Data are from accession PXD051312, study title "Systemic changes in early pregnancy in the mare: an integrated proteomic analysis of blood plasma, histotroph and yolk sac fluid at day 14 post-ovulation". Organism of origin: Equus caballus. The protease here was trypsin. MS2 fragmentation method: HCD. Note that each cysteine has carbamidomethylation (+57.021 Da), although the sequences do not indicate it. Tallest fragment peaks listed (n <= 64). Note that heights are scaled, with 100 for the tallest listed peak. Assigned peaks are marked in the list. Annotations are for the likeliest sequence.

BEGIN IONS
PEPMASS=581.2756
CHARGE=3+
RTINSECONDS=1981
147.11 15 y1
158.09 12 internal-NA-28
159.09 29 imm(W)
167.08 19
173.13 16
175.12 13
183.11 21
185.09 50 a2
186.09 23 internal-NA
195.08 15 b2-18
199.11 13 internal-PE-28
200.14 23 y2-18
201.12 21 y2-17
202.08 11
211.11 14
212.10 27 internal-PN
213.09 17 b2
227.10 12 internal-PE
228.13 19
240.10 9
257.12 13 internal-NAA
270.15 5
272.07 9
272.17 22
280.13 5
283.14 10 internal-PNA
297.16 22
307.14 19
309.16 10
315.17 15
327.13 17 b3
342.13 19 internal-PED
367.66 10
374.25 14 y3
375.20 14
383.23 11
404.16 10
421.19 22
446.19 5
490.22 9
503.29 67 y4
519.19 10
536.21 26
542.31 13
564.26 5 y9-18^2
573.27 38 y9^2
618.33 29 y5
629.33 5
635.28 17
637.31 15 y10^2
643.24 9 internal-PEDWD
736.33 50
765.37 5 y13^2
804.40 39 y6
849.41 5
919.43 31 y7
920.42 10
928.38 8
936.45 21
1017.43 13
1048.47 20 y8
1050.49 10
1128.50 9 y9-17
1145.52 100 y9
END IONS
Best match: DPNAAKPEDWDERAK
Probability: 99%
Alternative assignments: n/a
Theoretical neutral mass: 1740.8067 Da
Mass error: -1.0 ppm
Cleavages seen: 11 of 14
Measured neutral mass: 1740.805 Da